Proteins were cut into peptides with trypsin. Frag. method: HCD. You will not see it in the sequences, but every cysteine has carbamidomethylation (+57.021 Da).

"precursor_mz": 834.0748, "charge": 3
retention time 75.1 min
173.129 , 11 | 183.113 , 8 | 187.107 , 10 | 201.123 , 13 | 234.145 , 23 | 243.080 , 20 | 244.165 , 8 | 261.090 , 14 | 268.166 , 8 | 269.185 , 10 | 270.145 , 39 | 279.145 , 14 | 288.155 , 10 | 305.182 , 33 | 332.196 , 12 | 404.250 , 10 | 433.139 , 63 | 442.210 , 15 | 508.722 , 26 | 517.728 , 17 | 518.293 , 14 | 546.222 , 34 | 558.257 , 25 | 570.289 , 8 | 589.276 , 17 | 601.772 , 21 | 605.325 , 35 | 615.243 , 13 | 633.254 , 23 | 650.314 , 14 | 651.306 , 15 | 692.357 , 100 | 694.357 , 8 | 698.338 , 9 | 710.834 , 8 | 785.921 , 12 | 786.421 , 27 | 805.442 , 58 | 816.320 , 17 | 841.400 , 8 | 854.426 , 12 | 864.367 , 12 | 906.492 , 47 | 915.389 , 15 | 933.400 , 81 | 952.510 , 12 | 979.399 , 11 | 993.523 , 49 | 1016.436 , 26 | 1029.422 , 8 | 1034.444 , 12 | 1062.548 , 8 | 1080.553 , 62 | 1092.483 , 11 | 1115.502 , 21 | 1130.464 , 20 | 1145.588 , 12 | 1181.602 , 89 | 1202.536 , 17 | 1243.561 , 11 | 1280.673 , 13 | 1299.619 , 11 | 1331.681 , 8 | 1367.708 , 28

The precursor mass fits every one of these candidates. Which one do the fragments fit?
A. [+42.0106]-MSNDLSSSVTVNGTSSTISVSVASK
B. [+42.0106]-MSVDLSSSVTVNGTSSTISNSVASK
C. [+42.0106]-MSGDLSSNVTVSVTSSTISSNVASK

C, sequence [+42.0106]-MSGDLSSNVTVSVTSSTISSNVASK. b and y ion matches: 4 for A, 11 for B and 19 for C.

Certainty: very strong
Explained peaks: LS-CO internal 173.129, LS-H2O internal 183.113, VS internal 187.107, LS internal 201.123, y2 234.145, b2-H2O 243.080, b2 261.090, y3-NH3 288.155, y3 305.182, y4 404.250, b4 433.139, y5 518.293, b5 546.222, y6 605.325, b6-H2O 615.243, b6 633.254, y7 692.357, y8 805.442, b8-H2O 816.320, y9 906.492, b9-H2O 915.389, b9 933.400, y10 993.523, b10-H2O 1016.436, b10 1034.444, y11-H2O 1062.548, y11 1080.553, b11-H2O 1115.502, y12 1181.602, b12-H2O 1202.536, y13 1280.673, y14 1367.708